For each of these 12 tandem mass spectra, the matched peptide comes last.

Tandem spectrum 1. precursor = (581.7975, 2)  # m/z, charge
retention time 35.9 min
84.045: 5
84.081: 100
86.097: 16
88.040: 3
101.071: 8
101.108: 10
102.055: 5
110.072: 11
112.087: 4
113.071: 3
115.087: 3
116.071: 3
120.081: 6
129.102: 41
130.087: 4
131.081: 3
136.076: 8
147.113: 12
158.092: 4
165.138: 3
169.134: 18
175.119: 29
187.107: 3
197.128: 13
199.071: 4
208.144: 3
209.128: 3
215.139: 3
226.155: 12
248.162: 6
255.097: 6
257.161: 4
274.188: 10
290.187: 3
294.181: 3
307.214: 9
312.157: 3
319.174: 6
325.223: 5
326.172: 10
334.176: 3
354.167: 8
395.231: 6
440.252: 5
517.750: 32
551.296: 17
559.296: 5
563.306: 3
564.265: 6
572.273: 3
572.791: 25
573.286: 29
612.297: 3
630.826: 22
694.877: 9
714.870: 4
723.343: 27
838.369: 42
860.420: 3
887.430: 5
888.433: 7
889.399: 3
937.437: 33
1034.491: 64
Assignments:
84.081  imm. K-NH3
88.040  imm. D
101.108  a1
112.087  imm. R-NH3
136.076  imm. Y
158.092  y1-NH3
169.134  PV-CO internal
175.119  y1
197.128  PV internal
208.144  b2-H2O
209.128  b2-NH3
226.155  b2
257.161  y2-NH3
274.188  y2
307.214  b3-H2O
312.157  PVD internal
325.223  b3
440.252  b4
517.750  y9^2
551.296  y4
572.791  precursor-H2O^2
573.286  precursor-NH3^2
612.297  b6
723.343  y6
838.369  y7
889.399  b8
937.437  y8
1034.491  y9
Top hit: KPVDGDNYVR (0.99)
Modifications: none; Theoretical neutral mass: 1161.5778 Da; Backbone bonds with an ion: 7 of 9; From protein: Rapamycin-insensitive companion of mTOR (RICTOR, Q6R327); Neutral mass: 1161.580 Da

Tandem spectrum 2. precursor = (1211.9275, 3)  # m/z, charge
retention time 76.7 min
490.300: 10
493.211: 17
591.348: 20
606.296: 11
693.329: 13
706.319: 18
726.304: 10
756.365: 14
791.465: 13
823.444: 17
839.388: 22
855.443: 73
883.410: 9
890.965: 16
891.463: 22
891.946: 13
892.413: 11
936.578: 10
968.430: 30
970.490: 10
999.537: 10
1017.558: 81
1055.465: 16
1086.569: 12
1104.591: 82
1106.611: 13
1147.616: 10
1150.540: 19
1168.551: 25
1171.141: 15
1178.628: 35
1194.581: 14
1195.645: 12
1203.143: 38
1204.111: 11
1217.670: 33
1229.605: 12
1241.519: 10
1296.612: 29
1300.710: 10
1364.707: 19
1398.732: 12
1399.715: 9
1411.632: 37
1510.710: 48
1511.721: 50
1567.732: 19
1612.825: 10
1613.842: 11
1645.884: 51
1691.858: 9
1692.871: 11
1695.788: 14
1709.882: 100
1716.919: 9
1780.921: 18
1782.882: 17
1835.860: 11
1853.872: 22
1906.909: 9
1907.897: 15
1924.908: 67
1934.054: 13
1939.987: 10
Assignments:
490.300  y5
493.211  PTFM[Oxidation] internal
591.348  y6
606.296  PTFM[Oxidation]I internal
693.329  PTFM[Oxidation]IS internal
706.319  b13^2
726.304  b7
791.465  y8
823.444  y16-CH4SO^2
839.388  b8
855.443  y16^2
883.410  b17-NH3^2
890.965  y17^2
891.463  y17^2 isotope
968.430  b9
999.537  y10-H2O
1017.558  y10
1055.465  b10
1086.569  y11-H2O
1104.591  y11
1150.540  b11-H2O
1168.551  b11
1217.670  y12
1296.612  b12
1300.710  y13-CH4SO
1364.707  y13
1411.632  b13
1510.710  b14
1511.721  b14 isotope
1567.732  b15
1612.825  y15
1613.842  y15 isotope
1645.884  y16-CH4SO
1691.858  y16-H2O
1692.871  y16-NH3
1695.788  b16
1709.882  y16
1716.919  y17-CH4SO
1780.921  y17
1835.860  b18-H2O
1853.872  b18
1924.908  b19
Top hit: GISEDSHLESLQDVGQSAAPTFM[Oxidation]ISPETVTGTGKK (0.99)
Modifications: oxidation on M23; Theoretical neutral mass: 3632.7516 Da; Backbone bonds with an ion: 20 of 34; From protein: Microtubule-associated protein 4 (MAP4, P27816); Neutral mass: 3632.761 Da

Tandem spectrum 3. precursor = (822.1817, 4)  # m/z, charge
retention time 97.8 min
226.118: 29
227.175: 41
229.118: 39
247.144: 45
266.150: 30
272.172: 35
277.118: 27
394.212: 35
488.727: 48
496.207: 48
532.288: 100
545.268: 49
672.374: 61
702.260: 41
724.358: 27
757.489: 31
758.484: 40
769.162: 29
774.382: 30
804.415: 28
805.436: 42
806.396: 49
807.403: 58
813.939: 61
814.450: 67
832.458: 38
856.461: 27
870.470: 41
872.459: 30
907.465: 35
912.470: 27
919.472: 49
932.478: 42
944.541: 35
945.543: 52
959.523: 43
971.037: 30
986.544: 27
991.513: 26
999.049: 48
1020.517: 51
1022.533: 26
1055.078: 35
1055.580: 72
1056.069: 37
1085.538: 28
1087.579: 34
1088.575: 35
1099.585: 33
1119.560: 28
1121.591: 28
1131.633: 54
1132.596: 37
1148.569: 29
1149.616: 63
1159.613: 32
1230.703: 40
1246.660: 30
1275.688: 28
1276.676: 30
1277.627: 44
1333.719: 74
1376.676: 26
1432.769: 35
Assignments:
226.118  y3^2
247.144  b2
394.212  b3
805.436  y14-NH3^2
813.939  y14^2
870.470  y15^2
999.049  y18^2
1085.538  b10
1149.616  y21^2
1276.676  y11
Top hit: FVFVPGPEDPGFGSILPRPPLAESITNEFR (0.90)
Modifications: none; Theoretical neutral mass: 3284.6870 Da; Backbone bonds with an ion: 9 of 29; From protein: DNA polymerase epsilon subunit 2 (POLE2, P56282); Neutral mass: 3284.698 Da

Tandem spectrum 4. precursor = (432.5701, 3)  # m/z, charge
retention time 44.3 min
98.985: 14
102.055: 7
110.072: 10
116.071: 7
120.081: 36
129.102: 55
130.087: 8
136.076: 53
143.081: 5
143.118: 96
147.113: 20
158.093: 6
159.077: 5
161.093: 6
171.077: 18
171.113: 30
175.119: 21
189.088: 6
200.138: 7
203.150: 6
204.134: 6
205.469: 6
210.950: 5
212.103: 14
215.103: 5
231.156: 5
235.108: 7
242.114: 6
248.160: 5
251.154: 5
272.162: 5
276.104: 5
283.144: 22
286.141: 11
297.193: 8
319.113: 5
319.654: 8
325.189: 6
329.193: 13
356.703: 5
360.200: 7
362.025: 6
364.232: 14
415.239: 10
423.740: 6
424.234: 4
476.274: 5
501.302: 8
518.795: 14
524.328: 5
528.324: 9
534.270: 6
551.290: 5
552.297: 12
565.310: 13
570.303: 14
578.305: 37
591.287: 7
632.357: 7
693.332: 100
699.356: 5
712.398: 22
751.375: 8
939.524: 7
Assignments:
102.055  imm. E
129.102  y1-H2O
130.087  y1-NH3
147.113  y1
161.093  a2
171.077  b2-H2O
189.088  b2
242.114  b3-H2O
251.154  y4^2
356.703  y6^2
501.302  y4
518.795  y10^2
712.398  y6
939.524  y9
Top hit: STAPGGIPNPEKK (0.90)
Modifications: none; Theoretical neutral mass: 1294.6881 Da; Backbone bonds with an ion: 6 of 12; From protein: Brain and acute leukemia cytoplasmic protein (BAALC, Q8WXS3); Neutral mass: 1294.688 Da

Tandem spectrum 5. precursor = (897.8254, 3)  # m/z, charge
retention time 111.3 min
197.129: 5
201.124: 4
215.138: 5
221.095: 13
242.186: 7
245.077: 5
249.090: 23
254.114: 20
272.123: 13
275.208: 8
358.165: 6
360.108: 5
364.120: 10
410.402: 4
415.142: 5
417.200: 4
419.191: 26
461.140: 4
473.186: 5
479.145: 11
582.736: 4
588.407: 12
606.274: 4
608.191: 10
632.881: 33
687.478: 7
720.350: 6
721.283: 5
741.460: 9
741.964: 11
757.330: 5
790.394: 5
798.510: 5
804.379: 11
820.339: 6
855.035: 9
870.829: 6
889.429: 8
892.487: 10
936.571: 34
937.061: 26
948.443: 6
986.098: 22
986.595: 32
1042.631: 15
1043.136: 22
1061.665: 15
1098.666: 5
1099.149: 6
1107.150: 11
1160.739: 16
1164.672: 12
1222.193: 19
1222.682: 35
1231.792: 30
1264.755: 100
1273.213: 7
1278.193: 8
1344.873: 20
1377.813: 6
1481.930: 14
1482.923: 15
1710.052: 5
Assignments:
201.124  SL internal
221.095  a2
242.186  LK internal
245.077  DE internal
249.090  b2
275.208  y2
364.120  b3
461.140  b4-H2O
473.186  DDEL internal
479.145  b4
588.407  y5
608.191  b5
687.478  y6
721.283  b6
741.460  y13^2
741.964  y13^2 isotope
820.339  b7
855.035  y15^2
936.571  y16^2
986.098  y17^2
986.595  y17^2 isotope
1042.631  y18^2
1043.136  y18^2 isotope
1061.665  y9
1107.150  y19^2
1160.739  y10
1164.672  y20^2
1222.193  y21^2
1231.792  y11
1344.873  y12
1481.930  y13
1482.923  y13 isotope
Top hit: M[Oxidation]TDDELVYNIHLAVNFLVSLLKK (0.99)
Modifications: oxidation on M1; Theoretical neutral mass: 2690.4353 Da; Backbone bonds with an ion: 15 of 22; From protein: Large ribosomal subunit protein uL1 (RPL10A, P62906); Neutral mass: 2690.454 Da

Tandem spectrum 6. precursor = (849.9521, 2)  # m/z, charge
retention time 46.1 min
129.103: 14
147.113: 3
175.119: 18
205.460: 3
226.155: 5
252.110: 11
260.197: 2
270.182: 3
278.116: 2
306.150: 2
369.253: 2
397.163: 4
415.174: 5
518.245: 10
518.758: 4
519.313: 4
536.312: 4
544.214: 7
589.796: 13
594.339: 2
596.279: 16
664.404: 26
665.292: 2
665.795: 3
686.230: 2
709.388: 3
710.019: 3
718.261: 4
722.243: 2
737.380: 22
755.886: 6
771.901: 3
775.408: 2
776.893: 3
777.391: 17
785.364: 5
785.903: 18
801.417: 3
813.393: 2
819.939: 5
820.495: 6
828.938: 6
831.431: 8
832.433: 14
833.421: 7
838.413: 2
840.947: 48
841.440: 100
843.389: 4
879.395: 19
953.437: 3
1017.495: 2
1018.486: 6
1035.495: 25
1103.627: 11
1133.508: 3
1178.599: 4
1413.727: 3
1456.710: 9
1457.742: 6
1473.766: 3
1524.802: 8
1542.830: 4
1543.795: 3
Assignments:
175.119  y1
226.155  b2
278.116  YN internal
518.245  y9^2
536.312  PPLLD internal
596.279  y5
664.404  b6
737.380  y13^2
776.893  y14-H2O^2
777.391  y14-NH3^2
785.903  y14^2
820.495  b7
840.947  precursor-H2O^2
841.440  precursor-NH3^2
879.395  y8
1017.495  y9-H2O
1018.486  y9-NH3
1035.495  y9
1103.627  b10
1133.508  y10-NH3
1456.710  y13-NH3
1473.766  y13
1524.802  b14
Top hit: KPPLLDRPGEGSYNR (0.90)
Modifications: none; Theoretical neutral mass: 1697.8849 Da; Backbone bonds with an ion: 6 of 14; From protein: Periphilin-1 (PPHLN1, Q8NEY8); Neutral mass: 1697.890 Da

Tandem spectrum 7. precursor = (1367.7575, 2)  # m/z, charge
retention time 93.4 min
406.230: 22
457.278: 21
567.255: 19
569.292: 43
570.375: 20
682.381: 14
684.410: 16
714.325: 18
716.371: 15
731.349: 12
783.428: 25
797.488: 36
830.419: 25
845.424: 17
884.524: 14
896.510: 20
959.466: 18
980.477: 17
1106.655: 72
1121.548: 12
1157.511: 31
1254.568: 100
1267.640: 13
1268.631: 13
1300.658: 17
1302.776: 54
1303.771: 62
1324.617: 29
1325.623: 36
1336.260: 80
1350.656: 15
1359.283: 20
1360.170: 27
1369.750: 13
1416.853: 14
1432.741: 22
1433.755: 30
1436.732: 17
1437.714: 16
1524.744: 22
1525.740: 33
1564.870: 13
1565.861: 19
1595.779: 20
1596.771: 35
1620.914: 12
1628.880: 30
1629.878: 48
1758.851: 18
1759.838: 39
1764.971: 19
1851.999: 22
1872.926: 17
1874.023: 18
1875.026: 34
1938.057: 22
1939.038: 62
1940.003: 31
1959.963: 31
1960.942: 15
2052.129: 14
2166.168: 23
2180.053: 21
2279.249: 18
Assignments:
406.230  y4
457.278  b5
569.292  y5
682.381  y6
684.410  b7
783.428  y7
797.488  b8
884.524  b9
896.510  y8
1106.655  y10
1302.776  y12
1303.771  y12 isotope
1432.741  b15
1433.755  b15 isotope
1564.870  b17-CH4SO
1565.861  b17-CH4SO isotope
1628.880  b17
1629.878  b17 isotope
1938.057  y19
Top hit: SKGAILNISSGSGM[Oxidation]LPVPLLTIYSATK (0.90)
Modifications: oxidation on M14; Theoretical neutral mass: 2733.4987 Da; Backbone bonds with an ion: 11 of 26; From protein: Very-long-chain 3-oxoacyl-CoA reductase (HSD17B12, Q53GQ0); Neutral mass: 2733.500 Da

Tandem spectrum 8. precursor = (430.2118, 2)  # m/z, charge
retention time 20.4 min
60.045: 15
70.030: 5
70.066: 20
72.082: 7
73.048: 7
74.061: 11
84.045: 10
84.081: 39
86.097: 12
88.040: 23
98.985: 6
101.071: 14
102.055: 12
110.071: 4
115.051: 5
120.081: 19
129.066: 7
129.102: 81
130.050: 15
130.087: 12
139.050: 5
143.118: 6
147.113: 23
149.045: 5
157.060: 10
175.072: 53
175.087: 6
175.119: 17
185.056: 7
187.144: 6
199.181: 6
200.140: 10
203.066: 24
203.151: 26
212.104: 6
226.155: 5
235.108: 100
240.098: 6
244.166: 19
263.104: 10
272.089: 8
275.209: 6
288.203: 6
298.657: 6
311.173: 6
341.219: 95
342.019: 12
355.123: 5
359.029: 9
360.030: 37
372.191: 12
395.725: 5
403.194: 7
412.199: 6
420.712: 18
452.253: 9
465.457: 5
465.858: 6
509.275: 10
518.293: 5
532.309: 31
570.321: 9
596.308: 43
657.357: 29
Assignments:
60.045  imm. S
70.066  imm. P
74.061  imm. T
84.045  imm. Q-NH3
84.081  imm. K-NH3
88.040  a1
101.071  imm. Q
129.102  y1-H2O
130.087  y1-NH3
147.113  y1
175.072  a2
185.056  b2-H2O
203.066  b2
226.155  y2-H2O
244.166  y2
272.089  b3-H2O
341.219  y3
452.253  y4-NH3
570.321  y5
657.357  y6
Top hit: DSSTQPPK (0.98)
Modifications: none; Theoretical neutral mass: 858.4083 Da; Backbone bonds with an ion: 5 of 7; From protein: Zinc finger CCCH domain-containing protein 18 (ZC3H18, Q86VM9); Neutral mass: 858.409 Da

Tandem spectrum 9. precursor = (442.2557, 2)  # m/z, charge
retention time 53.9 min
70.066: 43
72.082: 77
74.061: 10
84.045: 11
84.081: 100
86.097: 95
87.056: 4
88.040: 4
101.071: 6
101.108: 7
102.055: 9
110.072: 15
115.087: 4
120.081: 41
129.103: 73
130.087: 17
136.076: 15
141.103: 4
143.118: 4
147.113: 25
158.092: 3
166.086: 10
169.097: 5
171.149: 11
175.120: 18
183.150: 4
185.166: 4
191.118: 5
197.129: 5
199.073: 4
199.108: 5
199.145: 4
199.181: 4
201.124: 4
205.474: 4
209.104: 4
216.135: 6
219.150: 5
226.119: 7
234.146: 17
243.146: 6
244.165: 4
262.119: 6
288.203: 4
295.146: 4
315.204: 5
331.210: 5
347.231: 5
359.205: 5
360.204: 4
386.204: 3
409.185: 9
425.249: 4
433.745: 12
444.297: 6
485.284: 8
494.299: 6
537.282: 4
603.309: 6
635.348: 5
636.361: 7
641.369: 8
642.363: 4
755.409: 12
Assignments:
84.081  imm. K-NH3
86.097  imm. L/I
87.056  imm. N
101.108  a1
120.081  imm. F
129.103  y1-H2O
130.087  y1-NH3
147.113  y1
216.135  y2-H2O
226.119  b2-NH3
234.146  y2
243.146  b2
347.231  y3
433.745  precursor-NH3^2
494.299  y4
537.282  b4
641.369  y5
755.409  y6
Top hit: KNFFLSK (0.99)
Modifications: none; Theoretical neutral mass: 882.4963 Da; Backbone bonds with an ion: 6 of 6; From protein: E3 ubiquitin-protein ligase RNF114 (RNF114, Q9Y508); Neutral mass: 882.497 Da

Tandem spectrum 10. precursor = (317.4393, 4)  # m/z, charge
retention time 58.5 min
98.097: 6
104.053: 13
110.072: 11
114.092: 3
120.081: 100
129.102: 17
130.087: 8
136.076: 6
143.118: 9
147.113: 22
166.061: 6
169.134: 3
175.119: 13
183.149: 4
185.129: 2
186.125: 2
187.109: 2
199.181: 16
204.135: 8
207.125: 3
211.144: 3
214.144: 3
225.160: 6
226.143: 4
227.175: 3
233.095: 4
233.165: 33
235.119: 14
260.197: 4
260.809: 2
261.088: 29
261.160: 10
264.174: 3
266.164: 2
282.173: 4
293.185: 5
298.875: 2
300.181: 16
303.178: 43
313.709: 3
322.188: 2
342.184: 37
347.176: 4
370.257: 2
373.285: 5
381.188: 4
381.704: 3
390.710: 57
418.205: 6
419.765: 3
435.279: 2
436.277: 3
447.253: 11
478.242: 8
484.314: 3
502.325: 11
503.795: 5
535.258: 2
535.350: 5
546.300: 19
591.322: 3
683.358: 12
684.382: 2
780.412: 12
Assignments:
110.072  imm. H
120.081  imm. F
175.119  y1
183.149  LP-CO internal
199.181  LL-CO internal
207.125  PH-CO internal
211.144  LP internal
227.175  LL internal
233.165  a2
235.119  PH internal
260.809  y6^3
261.160  b2
303.178  y2
342.184  y5^2
381.188  HKD internal
381.704  y6-H2O^2
390.710  y6^2
418.205  y3
447.253  y7^2
478.242  PHKD internal
503.795  y8^2
546.300  y4
683.358  y5
780.412  y6
Top hit: LFLLPHKDQR (0.99)
Modifications: none; Theoretical neutral mass: 1265.7244 Da; Backbone bonds with an ion: 8 of 9; From protein: FACT complex subunit SSRP1 (SSRP1, Q08945); Neutral mass: 1265.728 Da

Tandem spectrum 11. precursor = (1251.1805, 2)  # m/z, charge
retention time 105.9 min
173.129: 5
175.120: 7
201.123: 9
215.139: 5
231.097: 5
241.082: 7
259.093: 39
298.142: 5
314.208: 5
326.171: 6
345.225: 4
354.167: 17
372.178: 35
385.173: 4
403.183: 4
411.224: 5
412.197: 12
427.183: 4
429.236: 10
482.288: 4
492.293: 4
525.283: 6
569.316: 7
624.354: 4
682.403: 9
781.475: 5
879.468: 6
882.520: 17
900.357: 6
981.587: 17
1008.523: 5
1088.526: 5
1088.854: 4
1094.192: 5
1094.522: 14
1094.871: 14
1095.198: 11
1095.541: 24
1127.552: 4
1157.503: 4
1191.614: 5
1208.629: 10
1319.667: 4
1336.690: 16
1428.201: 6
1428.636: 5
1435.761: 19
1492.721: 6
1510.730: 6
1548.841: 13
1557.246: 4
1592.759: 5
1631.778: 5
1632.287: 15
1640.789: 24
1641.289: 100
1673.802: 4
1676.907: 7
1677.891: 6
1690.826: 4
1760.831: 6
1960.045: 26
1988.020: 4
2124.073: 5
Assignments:
173.129  a2
175.120  y1
201.123  b2
314.208  b3
326.171  DLP internal
411.224  b4-H2O
412.197  PWQ internal
429.236  b4
492.293  y4
525.283  LPWQ internal
624.354  PWQIV internal
879.468  y8
1008.523  y9
1095.541  y10
1191.614  y11-NH3
1208.629  y11
1319.667  y12-NH3
1336.690  y12
1435.761  y13
1548.841  y14
1676.907  y15
1960.045  y17
Top hit: SILDLPWQIVQISETSQAGLFR (0.99)
Modifications: none; Theoretical neutral mass: 2500.3326 Da; Backbone bonds with an ion: 14 of 21; From protein: DNA polymerase epsilon catalytic subunit A (POLE, Q07864); Neutral mass: 2500.346 Da

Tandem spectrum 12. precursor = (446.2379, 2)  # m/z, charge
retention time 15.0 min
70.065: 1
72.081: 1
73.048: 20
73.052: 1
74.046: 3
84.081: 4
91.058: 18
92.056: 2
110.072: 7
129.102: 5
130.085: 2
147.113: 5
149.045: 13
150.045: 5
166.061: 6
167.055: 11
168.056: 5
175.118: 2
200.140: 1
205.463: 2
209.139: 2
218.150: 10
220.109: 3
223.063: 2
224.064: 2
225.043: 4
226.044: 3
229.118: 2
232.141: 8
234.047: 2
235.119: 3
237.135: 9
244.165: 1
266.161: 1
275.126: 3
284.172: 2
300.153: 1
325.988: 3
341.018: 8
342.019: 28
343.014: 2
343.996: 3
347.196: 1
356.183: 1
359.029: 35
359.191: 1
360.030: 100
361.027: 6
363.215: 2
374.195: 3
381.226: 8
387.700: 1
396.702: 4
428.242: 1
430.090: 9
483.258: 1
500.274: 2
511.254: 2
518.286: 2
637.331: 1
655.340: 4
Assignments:
70.065  imm. P
72.081  imm. V
84.081  imm. K-NH3
110.072  imm. H
129.102  y1-H2O
130.085  y1-NH3
147.113  y1
209.139  a2
237.135  b2
266.161  y2-H2O
284.172  y2
356.183  b3-H2O
363.215  y3-H2O
374.195  b3
381.226  y3
396.702  y6^2
483.258  a4
500.274  y4-H2O
511.254  b4
518.286  y4
655.340  y5
Top hit: VHHHPHK (0.90)
Modifications: none; Theoretical neutral mass: 890.4624 Da; Backbone bonds with an ion: 6 of 6; From protein: BLOC-2 complex member HPS3 (HPS3, Q969F9); Neutral mass: 890.461 Da

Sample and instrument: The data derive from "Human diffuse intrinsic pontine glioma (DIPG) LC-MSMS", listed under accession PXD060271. The sample analysed here came from Homo sapiens. The sample: material: cells; extract: anti-Flag immunoprecipitation. Digestion enzyme: trypsin. Mass spectrometer Q Exactive HF, fragmentation HCD.